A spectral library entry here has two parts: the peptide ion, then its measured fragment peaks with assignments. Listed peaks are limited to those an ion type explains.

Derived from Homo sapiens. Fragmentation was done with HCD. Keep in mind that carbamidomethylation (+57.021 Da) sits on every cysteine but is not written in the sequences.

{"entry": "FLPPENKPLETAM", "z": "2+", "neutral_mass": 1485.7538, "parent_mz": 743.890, "data": [[120.082, 72, "imm. F"], [145.098, 14, "internal TA-CO"], [150.059, 48, "y1"], [173.093, 41, "internal TA"], [183.150, 21, "internal LP-CO"], [211.145, 17, "internal LP"], [221.097, 37, "y2"], [233.166, 140, "a2"], [261.161, 55, "b2"], [322.145, 20, "y3"], [324.155, 16, "internal PPE"], [340.189, 19, "internal PLE"], [438.201, 17, "internal PPEN"], [469.244, 20, "internal PENK"], [512.275, 11, "internal PLETA"], [565.285, 83, "y10++"], [566.296, 95, "b5-H2O"], [604.807, 57, "y11-H2O++"], [613.812, 1000, "y11++"], [643.317, 11, "y6-H2O"], [661.328, 40, "y6"], [789.419, 10, "y7"], [903.470, 21, "y8"], [1032.501, 16, "y9"], [1129.565, 97, "y10"], [1226.619, 120, "y11"]]}
ID confidence: near certain, 99%

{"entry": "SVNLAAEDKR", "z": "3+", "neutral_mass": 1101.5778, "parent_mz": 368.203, "data": [[115.088, 12, "internal AA-CO"], [143.082, 16, "internal AA"], [157.134, 19, "internal LA-CO"], [159.114, 1000, "a2"], [175.120, 130, "y1"], [185.129, 13, "internal LA"], [187.109, 167, "b2"], [200.141, 455, "internal NL-CO"], [214.120, 14, "internal VN"], [228.136, 193, "internal NL"], [299.173, 85, "internal NLA"], [301.155, 13, "b3"], [303.215, 420, "y2"], [309.666, 62, "y5++"], [345.184, 149, "y6++"], [387.155, 11, "internal AAED"], [401.725, 66, "y7++"], [418.242, 59, "y3"], [450.235, 86, "y8-NH3++"], [458.749, 98, "y8++"], [529.273, 14, "y4-H2O"], [547.284, 99, "y4"], [618.325, 399, "y5"], [672.336, 13, "y6-NH3"], [689.361, 658, "y6"], [802.452, 13, "y7"]]}
ID confidence: near certain, 99%

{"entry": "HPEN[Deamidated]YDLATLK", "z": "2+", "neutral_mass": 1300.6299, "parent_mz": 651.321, "data": [[129.102, 349, "y1-H2O"], [130.086, 140, "y1-NH3"], [147.113, 344, "y1"], [235.119, 527, "b2"], [260.197, 109, "y2"], [346.151, 132, "b3-H2O"], [361.245, 75, "y3"], [545.366, 135, "y5"], [582.793, 667, "y10++"], [642.315, 1000, "precursor-H2O++"], [757.271, 157, "b6"], [823.454, 118, "y7"], [870.360, 128, "b7"], [938.476, 316, "y8"], [1024.434, 281, "b9-H2O"], [1067.521, 280, "y9"], [1164.584, 625, "y10"]]}
ID confidence: near certain, 99%

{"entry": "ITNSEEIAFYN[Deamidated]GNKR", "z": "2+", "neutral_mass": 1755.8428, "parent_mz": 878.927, "data": [[102.055, 48, "imm. E"], [120.081, 115, "imm. F"], [175.119, 848, "y1"], [187.143, 132, "a2"], [197.128, 116, "b2-H2O"], [202.081, 205, "internal NS"], [215.138, 209, "b2"], [216.097, 49, "internal TN"], [217.081, 42, "internal SE"], [303.128, 51, "internal TNS"], [311.171, 187, "b3-H2O"], [329.181, 41, "b3"], [331.124, 44, "internal NSE"], [346.125, 97, "internal SEE"], [416.212, 50, "b4"], [432.169, 45, "internal TNSE"], [460.164, 168, "internal NSEE"], [474.277, 1000, "y4"], [527.246, 54, "b5-H2O"], [545.250, 46, "b5"], [572.280, 104, "y5-NH3"], [589.303, 525, "y5"], [656.285, 92, "b6-H2O"], [657.270, 122, "b6-NH3"], [674.295, 140, "b6"], [752.368, 502, "y6"], [822.382, 104, "y14++"], [899.432, 596, "y7"], [953.451, 48, "y8-NH3"], [970.473, 921, "y8"], [1083.555, 326, "y9"], [1212.598, 303, "y10"]]}
ID confidence: near certain, 99%

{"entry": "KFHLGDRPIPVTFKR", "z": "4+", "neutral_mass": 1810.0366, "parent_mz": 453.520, "data": [[110.072, 275, "imm. H"], [120.081, 721, "imm. F"], [175.119, 439, "y1"], [276.169, 135, "b2"], [303.214, 194, "y2"], [395.221, 133, "b3-H2O"], [429.247, 123, "y11+++"], [449.262, 391, "precursor-NH3++++"], [449.513, 400, "precursor-NH3++++ isotope"], [450.283, 491, "y3"], [476.267, 184, "b8++"], [512.632, 456, "y13+++"], [512.967, 581, "y13+++ isotope"], [524.291, 393, "b9-NH3++"], [532.805, 1000, "b9++"], [551.331, 935, "y4"], [561.657, 285, "y14+++"], [630.866, 125, "b11++"], [643.372, 285, "y11++"], [643.876, 289, "y11++ isotope"], [650.400, 181, "y5"], [699.916, 513, "y12++"], [700.418, 559, "y12++ isotope"], [747.451, 136, "y6"]]}
ID confidence: near certain, 99%

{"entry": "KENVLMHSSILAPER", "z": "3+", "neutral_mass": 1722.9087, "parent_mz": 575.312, "data": [[110.072, 826, "imm. H"], [158.094, 59, "y1-NH3"], [175.120, 439, "y1"], [401.216, 512, "y3"], [426.727, 123, "b7++"], [427.228, 131, "b7++ isotope"], [461.233, 139, "b8-H2O++"], [461.730, 174, "b8-NH3++"], [472.256, 666, "y4"], [504.753, 385, "b9-H2O++"], [513.760, 170, "b9++"], [561.294, 151, "b10-H2O++"], [569.311, 481, "precursor-H2O+++"], [569.645, 621, "precursor-NH3+++"], [570.300, 397, "b10++"], [585.335, 980, "y5"], [698.418, 114, "y6"], [715.382, 512, "b6"], [785.454, 454, "y7"], [789.410, 136, "y14-H2O++"], [798.420, 193, "y14++"], [872.486, 1000, "y8"], [1009.541, 210, "y9"]]}
ID confidence: near certain, 99%